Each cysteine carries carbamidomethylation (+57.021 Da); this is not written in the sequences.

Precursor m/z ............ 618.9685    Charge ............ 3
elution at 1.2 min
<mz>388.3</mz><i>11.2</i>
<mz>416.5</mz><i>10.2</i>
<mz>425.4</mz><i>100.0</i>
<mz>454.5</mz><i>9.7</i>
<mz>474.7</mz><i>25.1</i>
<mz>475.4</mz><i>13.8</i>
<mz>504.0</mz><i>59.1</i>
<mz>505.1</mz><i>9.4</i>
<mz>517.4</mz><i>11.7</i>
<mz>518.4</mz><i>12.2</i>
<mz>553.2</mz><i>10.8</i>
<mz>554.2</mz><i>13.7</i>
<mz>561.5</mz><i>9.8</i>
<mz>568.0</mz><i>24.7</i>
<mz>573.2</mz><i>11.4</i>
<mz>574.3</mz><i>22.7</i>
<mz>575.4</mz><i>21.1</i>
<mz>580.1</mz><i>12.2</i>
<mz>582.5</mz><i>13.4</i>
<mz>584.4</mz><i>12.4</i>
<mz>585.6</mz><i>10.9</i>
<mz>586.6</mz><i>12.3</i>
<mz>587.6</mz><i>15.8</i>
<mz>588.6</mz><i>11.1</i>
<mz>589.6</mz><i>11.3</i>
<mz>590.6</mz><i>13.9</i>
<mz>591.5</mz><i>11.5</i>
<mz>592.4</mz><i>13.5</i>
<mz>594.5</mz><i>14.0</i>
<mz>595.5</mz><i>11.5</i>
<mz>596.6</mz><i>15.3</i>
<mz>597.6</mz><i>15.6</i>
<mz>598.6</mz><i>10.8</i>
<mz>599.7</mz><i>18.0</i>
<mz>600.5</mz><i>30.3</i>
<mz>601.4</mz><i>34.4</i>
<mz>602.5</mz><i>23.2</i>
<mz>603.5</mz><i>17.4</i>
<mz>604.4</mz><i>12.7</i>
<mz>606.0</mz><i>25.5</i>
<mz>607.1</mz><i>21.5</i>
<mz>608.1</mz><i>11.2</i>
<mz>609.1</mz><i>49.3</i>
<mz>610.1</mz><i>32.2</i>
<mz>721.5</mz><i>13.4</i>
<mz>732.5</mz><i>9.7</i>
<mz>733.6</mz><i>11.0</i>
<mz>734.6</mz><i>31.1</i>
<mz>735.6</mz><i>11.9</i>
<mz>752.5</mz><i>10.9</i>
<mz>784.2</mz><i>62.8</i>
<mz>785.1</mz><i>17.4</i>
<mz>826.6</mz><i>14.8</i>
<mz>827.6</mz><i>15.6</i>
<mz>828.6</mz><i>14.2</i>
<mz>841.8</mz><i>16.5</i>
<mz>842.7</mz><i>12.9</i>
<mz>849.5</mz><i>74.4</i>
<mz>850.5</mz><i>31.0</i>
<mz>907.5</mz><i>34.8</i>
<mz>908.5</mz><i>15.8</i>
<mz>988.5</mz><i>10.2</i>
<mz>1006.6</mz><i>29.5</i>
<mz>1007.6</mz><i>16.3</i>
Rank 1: TYDLEVWVPAQNTYR, high
Mods: none; Molecular formula: C85H123N21O26; Precursor mass error: -6.0 ppm; Explained intensity: 33%; Backbone bonds with an ion: 5 of 14; Measured neutral mass: 1853.884 Da
Fragment ions: 553.2 = y4; 752.5 = y6 +AQ; 849.5 = y7 +P; 425.4 = y7++; 568.0 = y9++ +WV; 721.5 = b6; 907.5 = b7 +W; 454.5 = b7++; 1006.6 = b8 +V; 504.0 = b8++; 850.5 = y7 13C; 908.5 = b7 13C; 1007.6 = b8 13C

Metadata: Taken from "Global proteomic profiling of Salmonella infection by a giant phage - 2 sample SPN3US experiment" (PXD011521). Proteolysis was carried out with trypsin. MS/MS acquired on LTQ Orbitrap Velos. Low-resolution MS/MS; allow 0.5 m/z on fragment masses.